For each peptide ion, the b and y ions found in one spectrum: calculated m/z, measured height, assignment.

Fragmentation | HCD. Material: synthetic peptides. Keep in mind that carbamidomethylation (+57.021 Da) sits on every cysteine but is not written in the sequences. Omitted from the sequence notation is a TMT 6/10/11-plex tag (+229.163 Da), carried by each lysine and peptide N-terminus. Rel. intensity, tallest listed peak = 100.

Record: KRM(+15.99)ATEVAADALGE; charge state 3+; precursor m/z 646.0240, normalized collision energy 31
(148.060;19) = y1
(205.082;41) = y2
(318.166;7) = y3
(531.828;1) = b5^2
(596.350;4) = b6^2
(645.884;45) = b7^2
(681.402;9) = b8^2
(716.921;7) = b9^2
(774.434;82) = b10^2
(809.953;100) = b11^2
(866.495;20) = b12^2
(895.006;7) = b13^2

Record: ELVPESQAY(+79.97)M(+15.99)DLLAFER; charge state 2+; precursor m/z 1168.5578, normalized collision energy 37
(175.119;16) = y1
(304.162;6) = y2
(359.213;58) = b1
(451.230;5) = y3
(472.297;100) = b2
(522.267;10) = y4
(571.365;93) = b3
(635.351;6) = y5
(668.418;1) = b4
(748.435;32) = y6
(797.461;8) = b5
(863.462;5) = y7
(884.493;3) = b6
(1012.551;4) = b7
(1083.588;3) = b8
(1701.764;16) = b12
(1765.750;3) = y14

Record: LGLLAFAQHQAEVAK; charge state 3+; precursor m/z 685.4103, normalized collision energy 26
(343.254;3) = b1
(376.276;16) = y1
(437.763;3) = y6^2
(447.313;33) = y2
(506.293;39) = y7^2
(513.360;2) = b3
(546.381;27) = y3
(570.322;5) = y8^2
(590.856;37) = b9^2
(605.841;5) = y9^2
(626.444;4) = b4
(654.885;100) = b10^2
(675.424;35) = y4
(690.404;51) = b11^2
(697.481;12) = b5
(714.893;3) = y11^2
(746.461;68) = y5
(754.925;50) = b12^2
(771.435;2) = y12^2
(804.459;34) = b13^2
(839.978;15) = b14^2
(844.549;8) = b6
(856.488;8) = y14^2
(874.520;31) = y6
(915.586;10) = b7
(1011.578;7) = y7
(1043.645;30) = b8
(1139.637;1) = y8
(1180.704;4) = b9

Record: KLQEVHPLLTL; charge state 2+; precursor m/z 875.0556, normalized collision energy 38
(233.150;5) = y2
(346.234;2) = y3
(528.845;48) = b5^2
(556.370;10) = y5
(587.428;10) = b1
(597.374;100) = b6^2
(645.900;22) = b7^2
(693.429;2) = y6
(700.512;5) = b2
(702.442;24) = b8^2
(758.984;8) = b9^2
(809.508;1) = b10^2
(828.571;6) = b3
(957.613;30) = b4
(1056.682;25) = b5
(1193.741;15) = b6

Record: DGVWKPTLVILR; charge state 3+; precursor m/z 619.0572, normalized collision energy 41
(175.119;100) = y1
(288.203;8) = y2
(345.197;34) = b1
(401.287;8) = y3
(402.219;27) = b2
(500.355;6) = y4
(501.287;46) = b3
(522.816;87) = b5^2
(571.342;3) = b6^2
(584.903;12) = y8^2
(613.440;3) = y5
(621.866;56) = b7^2
(677.942;25) = y9^2
(678.408;90) = b8^2
(687.366;24) = b4
(727.942;68) = b9^2
(755.987;37) = y11^2
(784.484;14) = b10^2
(811.540;86) = y7
(1044.624;3) = b5
(1168.798;5) = y8
(1454.877;1) = b9

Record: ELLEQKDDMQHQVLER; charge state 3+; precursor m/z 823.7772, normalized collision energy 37
(175.119;92) = y1
(304.162;10) = y2
(359.213;66) = b1
(391.219;4) = y6^2
(417.246;18) = y3
(472.297;51) = b2
(516.314;19) = y4
(585.381;35) = b3
(600.374;8) = b6^2
(644.373;20) = y5
(657.887;43) = b7^2
(714.424;34) = b4
(715.401;100) = b8^2
(780.921;24) = b9^2
(781.432;41) = y6
(842.482;14) = b5
(844.950;66) = b10^2
(878.454;18) = y12^2
(909.490;14) = y7
(913.480;30) = b11^2
(942.975;16) = y13^2
(977.509;21) = b12^2
(999.517;16) = y14^2
(1027.043;9) = b13^2
(1040.531;68) = y8
(1056.059;18) = y15^2
(1148.106;25) = b15^2
(1155.557;40) = y9
(1270.584;21) = y10
(1429.794;5) = b8

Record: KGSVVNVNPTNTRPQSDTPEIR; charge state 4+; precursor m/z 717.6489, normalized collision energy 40
(175.119;53) = y1
(288.203;78) = y2
(294.218;3) = b1^2
(322.728;5) = b2^2
(366.244;50) = b3^2
(415.779;51) = b4^2
(417.246;1) = y3
(465.313;43) = b5^2
(514.298;14) = y4
(521.762;3) = y9^2
(522.334;100) = b6^2
(571.869;24) = b7^2
(587.428;6) = b1
(615.346;51) = y5
(628.890;20) = b8^2
(644.450;6) = b2
(650.336;2) = y11^2
(707.358;3) = y12^2
(730.373;2) = y6
(731.482;9) = b3
(751.750;2) = b17^3
(757.882;5) = y13^2
(785.432;3) = b18^3
(806.408;15) = y14^2
(817.405;8) = y7
(830.550;11) = b4
(863.429;8) = y15^2
(898.492;2) = b21^3
(912.964;4) = y16^2
(929.618;7) = b5
(945.464;3) = y8
(969.985;4) = y17^2
(1019.519;3) = y18^2
(1042.516;34) = y9
(1043.661;8) = b6
(1127.121;3) = b17^2
(1141.080;2) = y21^2
(1198.617;2) = y10

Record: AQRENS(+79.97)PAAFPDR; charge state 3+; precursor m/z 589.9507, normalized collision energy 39
(175.119;100) = y1
(290.146;2) = y2
(293.187;16) = b3^2
(301.207;8) = b1
(357.708;33) = b4^2
(387.199;31) = y3
(414.730;26) = b5^2
(429.266;6) = b2
(534.267;17) = y4
(582.274;7) = b8^2
(605.304;24) = y5
(617.793;7) = b9^2
(676.341;13) = y6
(691.327;4) = b10^2
(714.410;3) = b4
(773.394;85) = y7
(797.367;2) = b12^2

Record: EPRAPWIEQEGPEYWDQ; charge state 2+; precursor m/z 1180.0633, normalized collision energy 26
(147.076;2) = y1
(262.103;4) = y2
(359.213;37) = b1
(448.183;5) = y3
(611.246;3) = y4
(612.367;3) = b3
(683.404;6) = b4
(733.385;6) = b10^2
(761.896;3) = b11^2
(810.423;1) = b12^2
(837.341;6) = y6
(874.944;26) = b13^2
(894.363;13) = y7
(956.476;35) = b14^2
(966.536;3) = b6
(1000.961;8) = y16^2
(1023.405;3) = y8
(1049.515;26) = b15^2
(1079.620;6) = b7
(1107.029;100) = b16^2
(1151.464;5) = y9
(1208.662;8) = b8
(1280.507;2) = y10
(1336.721;3) = b9
(1465.764;10) = b10
(1522.785;3) = b11
(1748.880;1) = b13

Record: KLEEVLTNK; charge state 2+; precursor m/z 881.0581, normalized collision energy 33
(376.276;92) = y1
(490.319;42) = y2
(585.879;17) = b6^2
(587.428;100) = b1
(591.366;67) = y3
(700.512;33) = b2
(704.450;50) = y4
(803.519;75) = y5
(829.555;50) = b3
(932.561;33) = y6
(958.597;67) = b4
(1057.666;42) = b5
(1061.604;17) = y7
(1170.750;50) = b6
(1174.688;33) = y8
(1271.797;33) = b7
(1385.840;25) = b8

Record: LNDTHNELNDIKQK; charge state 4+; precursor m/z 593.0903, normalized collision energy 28
(405.719;20) = b5^2
(462.740;20) = b6^2
(487.842;30) = y4^2
(527.262;40) = b7^2
(545.355;10) = y5^2
(566.330;20) = y10^3
(572.324;80) = b3
(583.804;10) = b8^2
(600.012;100) = y11^3
(602.377;40) = y6^2
(658.919;30) = y7^2
(673.372;20) = b4
(698.339;10) = b10^2
(723.440;20) = y8^2
(780.461;40) = y9^2

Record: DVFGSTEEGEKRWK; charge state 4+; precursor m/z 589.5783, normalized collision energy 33
(345.197;49) = b1
(359.243;100) = y4^3
(359.732;9) = y3^2
(376.276;31) = y1
(402.257;2) = y5^3
(421.264;85) = y6^3
(444.266;46) = b2
(464.278;72) = y7^3
(507.293;5) = y8^3
(538.361;8) = y4^2
(540.975;11) = y9^3
(562.355;24) = y2
(569.986;4) = y10^3
(588.993;13) = y11^3
(591.334;23) = b3
(598.653;15) = b12^3
(631.393;15) = y6^2
(638.016;23) = y12^3
(648.355;27) = b4
(660.679;3) = b13^3
(671.039;25) = y13^3
(695.914;12) = y7^2
(735.387;26) = b5
(760.435;11) = y8^2
(810.959;6) = y9^2
(819.425;6) = b11^2
(836.435;8) = b6
(854.475;7) = y10^2
(882.986;18) = y11^2
(956.520;13) = y12^2
(965.478;13) = b7
(1006.054;3) = y13^2
(1094.520;7) = b8
(1151.542;2) = b9
(1280.584;4) = b10

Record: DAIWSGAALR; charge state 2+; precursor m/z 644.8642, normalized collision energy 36
(175.119;63) = y1
(288.203;5) = y2
(345.197;46) = b1
(359.240;3) = y3
(416.234;49) = b2
(430.277;3) = y4
(487.299;11) = y5
(529.318;72) = b3
(574.331;24) = y6
(715.398;28) = b4
(760.410;52) = y7
(802.430;19) = b5
(859.451;46) = b6
(873.494;27) = y8
(930.488;60) = b7
(944.531;100) = y9
(1001.525;51) = b8
(1114.609;19) = b9